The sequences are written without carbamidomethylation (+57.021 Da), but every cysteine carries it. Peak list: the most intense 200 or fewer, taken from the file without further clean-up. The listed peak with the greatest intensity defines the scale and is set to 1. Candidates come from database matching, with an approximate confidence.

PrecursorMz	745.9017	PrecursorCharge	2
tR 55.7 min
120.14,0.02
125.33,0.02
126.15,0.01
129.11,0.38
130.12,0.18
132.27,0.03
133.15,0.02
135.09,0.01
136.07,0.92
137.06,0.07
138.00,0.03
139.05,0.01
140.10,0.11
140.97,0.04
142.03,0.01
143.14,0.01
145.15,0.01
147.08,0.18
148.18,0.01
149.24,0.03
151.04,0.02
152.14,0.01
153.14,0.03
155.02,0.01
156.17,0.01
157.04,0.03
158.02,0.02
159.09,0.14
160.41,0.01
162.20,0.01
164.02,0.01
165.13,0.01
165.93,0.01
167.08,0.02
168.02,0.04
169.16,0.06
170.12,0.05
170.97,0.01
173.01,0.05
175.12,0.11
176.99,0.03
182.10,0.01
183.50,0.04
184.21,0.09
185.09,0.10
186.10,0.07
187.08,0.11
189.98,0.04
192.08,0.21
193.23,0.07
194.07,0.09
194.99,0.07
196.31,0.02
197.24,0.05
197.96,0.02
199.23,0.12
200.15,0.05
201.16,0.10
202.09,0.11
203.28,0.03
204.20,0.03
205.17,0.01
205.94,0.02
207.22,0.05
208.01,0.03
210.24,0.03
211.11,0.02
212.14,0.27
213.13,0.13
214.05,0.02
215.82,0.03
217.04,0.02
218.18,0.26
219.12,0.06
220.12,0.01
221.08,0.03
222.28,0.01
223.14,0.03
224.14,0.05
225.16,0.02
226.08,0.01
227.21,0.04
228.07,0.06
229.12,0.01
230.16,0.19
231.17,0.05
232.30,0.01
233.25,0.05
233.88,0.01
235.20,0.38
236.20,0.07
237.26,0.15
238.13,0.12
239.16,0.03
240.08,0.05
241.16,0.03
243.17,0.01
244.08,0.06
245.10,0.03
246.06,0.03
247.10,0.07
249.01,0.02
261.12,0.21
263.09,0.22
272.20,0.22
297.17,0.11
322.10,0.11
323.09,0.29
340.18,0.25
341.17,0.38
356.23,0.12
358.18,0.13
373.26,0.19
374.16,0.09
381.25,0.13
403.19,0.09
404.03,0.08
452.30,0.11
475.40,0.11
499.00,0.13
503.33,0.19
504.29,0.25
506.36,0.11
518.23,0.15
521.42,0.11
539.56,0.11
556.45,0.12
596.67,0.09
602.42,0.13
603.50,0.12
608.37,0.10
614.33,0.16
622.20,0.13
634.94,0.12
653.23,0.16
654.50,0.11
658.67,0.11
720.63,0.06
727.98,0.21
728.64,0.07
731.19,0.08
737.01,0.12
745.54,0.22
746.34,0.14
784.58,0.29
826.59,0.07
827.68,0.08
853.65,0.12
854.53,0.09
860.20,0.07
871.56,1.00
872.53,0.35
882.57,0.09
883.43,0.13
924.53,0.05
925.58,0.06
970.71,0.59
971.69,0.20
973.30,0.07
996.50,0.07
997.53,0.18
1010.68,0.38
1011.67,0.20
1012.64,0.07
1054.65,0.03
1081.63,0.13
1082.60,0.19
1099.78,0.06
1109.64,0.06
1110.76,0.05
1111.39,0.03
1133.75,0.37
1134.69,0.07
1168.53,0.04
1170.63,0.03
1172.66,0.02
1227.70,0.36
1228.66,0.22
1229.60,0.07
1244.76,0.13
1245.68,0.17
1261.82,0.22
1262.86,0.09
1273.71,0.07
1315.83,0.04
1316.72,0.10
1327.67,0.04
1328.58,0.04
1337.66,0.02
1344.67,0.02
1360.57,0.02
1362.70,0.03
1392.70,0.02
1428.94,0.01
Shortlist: {"QTQYVSGLQITPR": "99%"}
Modifications: none
Error: -0.0 ppm
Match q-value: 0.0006
Protein match: Galactose oxidase (gaoB, E6PBN4)
Taxon: Fusarium oxysporum
Neutral mass: 1489.789 Da
Residues whose order the peaks leave open: Q1-T2, G7-L8, Q9-I10
Fragment annotation:
175.12  y(1)
272.20  y(2)
373.26  y(3)
614.33  y(5)
784.58  y(7)
871.56  y(8)
970.71  y(9)
1133.75  y(10)
1261.82  y(11)
230.16  b(2)
358.18  b(3)
521.42  b(4)
1316.72  b(12)
1244.76  y(11)-NH3
212.14  b(2)-H2O
340.18  b(3)-H2O
341.17  b(3)-NH3
503.33  b(4)-H2O
504.29  b(4)-NH3
602.42  b(5)-H2O
737.01  prec-H2O++
136.07  imm. Y
872.53  y(8) 13C
971.69  y(9) 13C
1134.69  y(10) 13C
1262.86  y(11) 13C

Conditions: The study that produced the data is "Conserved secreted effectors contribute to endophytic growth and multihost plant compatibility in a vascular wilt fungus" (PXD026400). Organism(s): Fusarium oxysporum f. sp. lycopersici 4287. Protein digestion was performed with trypsin. Instrument of acquisition: LTQ Orbitrap Elite. Fragments were measured at unit resolution, so match them within 0.5 m/z.